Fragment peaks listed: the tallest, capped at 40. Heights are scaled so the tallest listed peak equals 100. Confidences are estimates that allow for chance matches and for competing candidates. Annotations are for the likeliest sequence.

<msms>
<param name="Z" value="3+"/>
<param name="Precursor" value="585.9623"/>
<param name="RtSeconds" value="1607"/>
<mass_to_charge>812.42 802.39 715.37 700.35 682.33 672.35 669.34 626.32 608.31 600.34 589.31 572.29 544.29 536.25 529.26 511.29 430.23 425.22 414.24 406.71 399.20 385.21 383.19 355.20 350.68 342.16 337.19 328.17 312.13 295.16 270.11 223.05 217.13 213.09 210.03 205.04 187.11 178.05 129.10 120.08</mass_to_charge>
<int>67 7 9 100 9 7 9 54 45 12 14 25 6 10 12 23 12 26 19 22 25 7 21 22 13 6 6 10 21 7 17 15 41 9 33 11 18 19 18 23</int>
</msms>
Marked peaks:
187.11 y2 +PA
430.23 y4 +KD
600.34 y6 +GL
715.37 y7 +D
812.42 y8 +P
406.71 y8^2+
312.13 b3 +SSH
425.22 b4 +L
572.29 b5 +F
700.35 b6 +Q
350.68 b6^2+
399.20 b7^2+ +P
682.33 b6-18
342.16 b6-17^2+
544.29 a5
672.35 a6
213.09 internal PD
270.11 internal PDG
383.19 internal PDGL
414.24 internal DGLK
511.29 internal PDGLK
626.32 internal PDGLKD
120.08 imm. F
Suggested sequence: SSHLFQPFPDGLKDPA, 0.99
PTMs: none; Molecular formula: C81H118N20O24; Error: +1.3 ppm; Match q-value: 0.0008; Observed mass: 1754.865 Da; Cleavage: one end was not made by the enzyme

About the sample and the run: The sample was taken from Candidatus Kuenenia stuttgartensis. Sample details: run type: fraction series; strain: CSTR1; material: cell extract; extract: size exclusion fraction F17 (0.5 mL); fraction: F17. enzyme=trypsin. MS2 spectra: HCD, acquired on Orbitrap Fusion.